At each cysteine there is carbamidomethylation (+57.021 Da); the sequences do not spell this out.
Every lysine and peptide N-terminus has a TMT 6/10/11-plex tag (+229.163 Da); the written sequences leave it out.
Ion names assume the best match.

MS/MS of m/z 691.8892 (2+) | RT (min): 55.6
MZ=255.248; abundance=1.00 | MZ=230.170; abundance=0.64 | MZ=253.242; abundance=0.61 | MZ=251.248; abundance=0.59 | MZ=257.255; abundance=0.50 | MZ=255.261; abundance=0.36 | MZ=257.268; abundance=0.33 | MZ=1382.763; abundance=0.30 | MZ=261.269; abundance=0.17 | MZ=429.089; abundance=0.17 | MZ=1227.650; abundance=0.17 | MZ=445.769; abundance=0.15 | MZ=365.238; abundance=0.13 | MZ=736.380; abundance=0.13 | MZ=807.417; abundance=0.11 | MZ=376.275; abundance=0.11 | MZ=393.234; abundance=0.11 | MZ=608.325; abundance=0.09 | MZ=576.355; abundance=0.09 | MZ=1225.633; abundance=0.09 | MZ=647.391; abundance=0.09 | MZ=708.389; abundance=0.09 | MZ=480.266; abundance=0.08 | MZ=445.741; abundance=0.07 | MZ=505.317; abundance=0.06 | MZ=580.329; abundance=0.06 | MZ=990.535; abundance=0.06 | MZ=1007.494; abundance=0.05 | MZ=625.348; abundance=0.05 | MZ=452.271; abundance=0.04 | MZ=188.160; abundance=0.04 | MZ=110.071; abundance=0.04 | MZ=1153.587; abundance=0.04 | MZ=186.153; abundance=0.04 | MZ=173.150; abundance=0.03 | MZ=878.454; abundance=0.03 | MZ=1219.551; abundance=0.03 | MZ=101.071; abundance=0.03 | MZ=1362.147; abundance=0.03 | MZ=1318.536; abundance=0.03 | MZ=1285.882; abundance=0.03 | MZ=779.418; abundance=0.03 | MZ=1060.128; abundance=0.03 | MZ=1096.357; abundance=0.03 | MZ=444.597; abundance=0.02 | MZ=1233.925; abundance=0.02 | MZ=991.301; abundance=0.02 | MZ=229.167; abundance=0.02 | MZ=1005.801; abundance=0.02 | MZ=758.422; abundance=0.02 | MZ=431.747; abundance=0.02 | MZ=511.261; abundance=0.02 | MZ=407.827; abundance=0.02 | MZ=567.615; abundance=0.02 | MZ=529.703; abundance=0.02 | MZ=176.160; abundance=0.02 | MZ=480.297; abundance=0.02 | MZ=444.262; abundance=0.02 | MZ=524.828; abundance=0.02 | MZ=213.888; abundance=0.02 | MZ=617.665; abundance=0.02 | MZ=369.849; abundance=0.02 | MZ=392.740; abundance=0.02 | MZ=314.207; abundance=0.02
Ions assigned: imm(Q) at 101.071 | whole tag at 230.170 | a(1) at 365.238 | y(1) at 376.275 | b(1) at 393.234 | a(2) at 452.271 | b(2) at 480.266 | y(2) at 505.317 | y(3) at 576.355 | a(3) at 580.329 | b(3) at 608.325 | y(4) at 647.391 | a(4) at 708.389 | b(4) at 736.380 | y(5)-17 at 758.422 | a(5) at 779.418 | b(5) at 807.417 | b(6) at 878.454 | y(7) at 990.535 | b(7) at 1007.494 | p at 1382.763
Suggested sequence: YSQQAAEK
Assignment confidence: 99%
Close rivals: -
Modified residues: only the fixed ones
Molecular formula: C55[13C]8H101N13[15N]2O19
Monoisotopic mass: 1381.7607 Da
Mass error: +2.3 ppm
Protein match: Saccharopine dehydrogenase-like oxidoreductase (A0A3Q2GFU3)
Protein positions: 140-147
Order not shown by the fragments: none

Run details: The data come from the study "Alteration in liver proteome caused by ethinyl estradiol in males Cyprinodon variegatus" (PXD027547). Sample from Cyprinodon variegatus. The proteins underwent trypsin digestion. The mass spectrometer was LTQ Orbitrap Elite.